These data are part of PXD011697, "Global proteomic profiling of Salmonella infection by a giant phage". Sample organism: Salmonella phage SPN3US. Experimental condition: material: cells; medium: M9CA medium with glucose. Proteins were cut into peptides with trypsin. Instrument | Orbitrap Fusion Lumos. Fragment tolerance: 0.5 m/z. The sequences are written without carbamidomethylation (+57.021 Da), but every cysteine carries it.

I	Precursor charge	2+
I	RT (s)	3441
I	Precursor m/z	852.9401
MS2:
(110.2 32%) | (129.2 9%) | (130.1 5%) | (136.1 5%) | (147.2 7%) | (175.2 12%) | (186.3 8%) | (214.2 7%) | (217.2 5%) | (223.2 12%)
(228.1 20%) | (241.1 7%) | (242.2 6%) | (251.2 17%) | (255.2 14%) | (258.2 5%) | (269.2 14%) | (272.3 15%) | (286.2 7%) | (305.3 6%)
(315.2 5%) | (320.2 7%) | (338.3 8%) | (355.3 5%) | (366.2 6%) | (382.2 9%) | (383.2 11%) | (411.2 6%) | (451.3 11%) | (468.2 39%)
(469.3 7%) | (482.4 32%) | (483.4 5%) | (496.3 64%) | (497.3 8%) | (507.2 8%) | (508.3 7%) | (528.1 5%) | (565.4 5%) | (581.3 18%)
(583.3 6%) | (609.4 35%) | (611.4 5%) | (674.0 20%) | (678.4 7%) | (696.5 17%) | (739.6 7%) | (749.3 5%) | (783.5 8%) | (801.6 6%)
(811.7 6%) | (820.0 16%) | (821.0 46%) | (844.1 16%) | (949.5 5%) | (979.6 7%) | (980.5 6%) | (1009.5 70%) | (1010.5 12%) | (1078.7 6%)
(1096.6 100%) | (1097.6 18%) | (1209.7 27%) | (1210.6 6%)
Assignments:
ion	m/z
y1 +R	175.2
y2 +P	272.3
y4 +PI	482.4
y5 +E	611.4
y7 +TA	783.5
y9 +PE	1009.5
y10 +S	1096.6
y11 +I	1209.7
y12²⁺ +H	674.0
y13²⁺ +M	739.6
b2 +LN	228.1
b4 +MH	496.3
b5 +I	609.4
b6 +S	696.5
y2-NH3	255.2
y7-H2O²⁺	383.2
y10-H2O	1078.7
b6-H2O	678.4
a4	468.2
a5	581.3
precursor-H2O²⁺	844.1
imm. H	110.2
y4 M+1	483.4
b4 M+1	497.3
y9 M+1	1010.5
y10 M+1	1097.6
y11 M+1	1210.6
Sequence: LNMHISPETAEPIPR
Match probability: 99%
Theoretical neutral mass: 1703.8665 Da
Share of listed intensity explained: 67%
Backbone bonds with an ion: 10 of 14
Observed mass: 1703.866 Da